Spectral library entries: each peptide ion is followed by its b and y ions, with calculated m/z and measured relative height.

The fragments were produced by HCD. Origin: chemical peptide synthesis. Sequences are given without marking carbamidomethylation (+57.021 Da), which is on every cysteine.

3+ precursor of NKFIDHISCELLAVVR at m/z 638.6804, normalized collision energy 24
175.119: 6 y1, 243.145: 19 b2, 274.187: 6 y2, 335.734: 1 y6++,
373.256: 12 y3, 378.195: 20 b6++, 390.214: 12 b3, 434.737: 27 b7++,
444.293: 39 y4, 478.253: 13 b8++, 480.271: 6 y8++, 503.298: 5 b4,
523.787: 4 y9++, 557.377: 42 y5, 558.269: 11 b9++, 580.329: 5 y10++,
618.325: 6 b5, 622.790: 30 b10++, 648.858: 13 y11++, 670.461: 18 y6,
679.332: 42 b11++, 706.372: 15 y12++, 735.874: 24 b12++, 755.383: 18 b6,
762.914: 35 y13++, 771.393: 11 b13++, 799.504: 10 y7, 820.927: 3 b14++,
836.448: 100 y14++, 868.468: 3 b7, 870.461: 3 b15++, 900.495: 2 y15++,
955.500: 2 b8, 959.534: 12 y8, 1046.566: 38 y9, 1159.650: 3 y10

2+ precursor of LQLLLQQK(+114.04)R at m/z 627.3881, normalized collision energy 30
175.119: 10 y1, 242.150: 100 b2, 355.234: 63 b3, 393.733: 6 y5++,
417.257: 8 y2, 450.275: 2 y6++, 468.318: 14 b4, 506.817: 11 y7++,
545.315: 24 y3, 570.846: 6 y8++, 581.402: 3 b5, 673.374: 63 y4,
709.461: 2 b6, 786.458: 96 y5, 899.542: 72 y6, 1012.626: 98 y7,
1140.685: 2 y8

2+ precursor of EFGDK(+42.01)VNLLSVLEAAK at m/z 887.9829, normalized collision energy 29
147.113: 10 y1, 218.150: 10 y2, 277.118: 3 b2, 289.187: 19 y3,
418.230: 19 y4, 449.167: 2 b4, 531.314: 25 y5, 619.272: 10 b5,
630.382: 11 y6, 717.414: 43 y7, 718.341: 5 b6, 823.462: 3 y15++,
830.498: 46 y8, 943.582: 20 y9, 945.468: 6 b8, 1057.625: 100 y10,
1156.694: 49 y11, 1326.799: 12 y12, 1441.826: 3 y13, 1498.848: 9 y14

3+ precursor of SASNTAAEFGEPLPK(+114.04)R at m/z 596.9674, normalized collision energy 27
159.076: 16 b2, 175.119: 4 y1, 246.108: 3 b3, 257.658: 9 y3++,
360.151: 2 b4, 362.727: 37 y5++, 461.199: 3 b5, 514.310: 53 y3,
529.293: 3 y8++, 532.236: 1 b6, 603.273: 3 b7, 627.394: 5 y4,
629.333: 4 y10++, 664.852: 4 y11++, 724.446: 100 y5, 732.316: 5 b8,
772.397: 1 y13++, 807.892: 1 b15++, 815.913: 6 y14++, 853.489: 5 y6,
910.510: 18 y7, 936.406: 4 b10, 1057.579: 9 y8, 1065.448: 4 b11,
1186.621: 5 y9, 1257.659: 3 y10

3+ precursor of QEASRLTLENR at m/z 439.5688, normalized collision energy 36
175.119: 41 y1, 289.162: 70 y2, 418.204: 50 y3, 451.264: 7 y7++,
494.780: 31 y8++, 530.299: 100 y9++, 531.289: 62 y4, 571.794: 3 b10++,
594.820: 24 y10++, 632.336: 44 y5, 745.420: 28 y6